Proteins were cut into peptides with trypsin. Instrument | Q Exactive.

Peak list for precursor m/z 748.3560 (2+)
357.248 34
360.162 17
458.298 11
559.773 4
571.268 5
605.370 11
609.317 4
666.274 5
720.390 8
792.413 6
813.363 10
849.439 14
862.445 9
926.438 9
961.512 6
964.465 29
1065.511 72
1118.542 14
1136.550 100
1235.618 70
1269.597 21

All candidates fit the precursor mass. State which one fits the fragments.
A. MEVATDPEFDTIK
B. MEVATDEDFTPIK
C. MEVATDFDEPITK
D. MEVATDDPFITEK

Answer B: MEVATDEDFTPIK. Number of matched b and y ions: 6 for A, 10 for B, 7 for C and 6 for D.

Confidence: 0.99
Peak assignments:
ion	m/z
y3	357.248
b3	360.162
y4	458.298
y10-18^2+	559.773
y5	605.370
y6	720.390
y7	849.439
y8	964.465
y9	1065.511
y10-18	1118.542
y10	1136.550
y11	1235.618